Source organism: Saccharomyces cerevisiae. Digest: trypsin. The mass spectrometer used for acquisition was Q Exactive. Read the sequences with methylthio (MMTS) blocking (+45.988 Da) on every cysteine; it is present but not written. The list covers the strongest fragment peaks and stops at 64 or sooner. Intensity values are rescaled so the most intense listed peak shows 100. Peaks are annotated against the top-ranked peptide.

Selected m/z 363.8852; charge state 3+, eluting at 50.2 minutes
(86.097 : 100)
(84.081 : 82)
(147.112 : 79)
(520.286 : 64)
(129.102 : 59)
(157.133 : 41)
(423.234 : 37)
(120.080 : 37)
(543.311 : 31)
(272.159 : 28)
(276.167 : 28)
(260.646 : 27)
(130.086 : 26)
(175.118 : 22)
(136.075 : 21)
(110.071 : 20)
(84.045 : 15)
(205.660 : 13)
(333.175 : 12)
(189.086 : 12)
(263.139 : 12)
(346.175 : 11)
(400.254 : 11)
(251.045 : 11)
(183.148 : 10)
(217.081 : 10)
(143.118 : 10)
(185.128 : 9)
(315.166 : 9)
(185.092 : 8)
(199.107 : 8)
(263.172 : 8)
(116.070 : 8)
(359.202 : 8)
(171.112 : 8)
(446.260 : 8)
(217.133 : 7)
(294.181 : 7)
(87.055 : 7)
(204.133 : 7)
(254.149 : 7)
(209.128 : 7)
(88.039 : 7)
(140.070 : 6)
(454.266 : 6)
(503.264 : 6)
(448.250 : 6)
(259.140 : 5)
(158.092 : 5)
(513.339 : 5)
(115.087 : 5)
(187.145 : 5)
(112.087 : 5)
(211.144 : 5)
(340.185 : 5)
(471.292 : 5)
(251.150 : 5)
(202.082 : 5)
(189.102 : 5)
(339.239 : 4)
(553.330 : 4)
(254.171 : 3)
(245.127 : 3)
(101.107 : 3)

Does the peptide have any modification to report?
No reportable modification.

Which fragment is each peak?
84.081 Imm-K-NH3, 88.039 Imm-D, 101.107 a1, 112.087 Imm-R-NH3, 120.080 Imm-F, 129.102 b2 2+, 158.092 y1-NH3, 175.118 y1, 259.140 y2-NH3, 260.646 y4 2+, 276.167 y2, 339.239 b3-NH3, 346.175 int(PFT), 423.234 y3, 503.264 y4-NH3, 520.286 y4, 553.330 b5-NH3

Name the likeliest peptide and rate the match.
KKVVDPFTR - very high

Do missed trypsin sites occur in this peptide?
No cut occurred after K1 and K2, so the count is 2.

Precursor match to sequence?
m/z (calc) = 363.8854; error = -0.4 ppm.